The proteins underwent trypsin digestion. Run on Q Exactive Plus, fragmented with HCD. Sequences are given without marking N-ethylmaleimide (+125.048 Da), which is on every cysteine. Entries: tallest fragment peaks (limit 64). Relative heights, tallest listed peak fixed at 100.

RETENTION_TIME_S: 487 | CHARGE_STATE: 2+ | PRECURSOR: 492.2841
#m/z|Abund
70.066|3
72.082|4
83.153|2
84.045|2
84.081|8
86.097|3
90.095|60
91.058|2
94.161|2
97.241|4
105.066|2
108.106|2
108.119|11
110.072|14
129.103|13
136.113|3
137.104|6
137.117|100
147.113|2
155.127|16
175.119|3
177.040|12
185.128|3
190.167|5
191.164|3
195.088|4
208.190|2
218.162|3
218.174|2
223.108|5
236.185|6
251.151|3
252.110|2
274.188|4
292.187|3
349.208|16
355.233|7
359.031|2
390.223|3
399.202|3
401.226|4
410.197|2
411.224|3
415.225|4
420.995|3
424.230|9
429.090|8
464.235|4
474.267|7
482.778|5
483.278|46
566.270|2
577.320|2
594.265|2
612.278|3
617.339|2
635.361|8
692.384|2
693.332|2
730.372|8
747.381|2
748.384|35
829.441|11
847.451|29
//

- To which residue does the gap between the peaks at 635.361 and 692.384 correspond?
  The gap is 57.023, which matches glycine (G), residue mass 57.021.

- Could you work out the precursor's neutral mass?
  In daltons, 982.554, from (m/z − 1.00728) × 2.

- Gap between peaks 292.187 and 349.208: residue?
  The distance between the peaks is 57.021, which fits the residue mass of glycine (G), 57.021.

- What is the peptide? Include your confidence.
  {"K[+8.0142]VGNLDGHK[+8.0142]": "99%"}

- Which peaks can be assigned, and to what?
  y(1)-18: 137.117
prec-18^2: 483.278
y(7): 748.384
y(8): 847.451
y(3): 349.208
y(1): 155.127
Imm-H: 110.072
b(8): 829.441
y(8)^2: 424.230
b(6): 635.361
y(7)-18: 730.372
b(2): 236.185
int. GH: 195.088
y(4): 464.235
b(8)^2: 415.225
Imm-V: 72.082
y(2): 292.187
b(4)-17: 390.223
Imm-L/I: 86.097
b(7): 692.384
a(2): 208.190
y(5): 577.320
b(2)-18: 218.174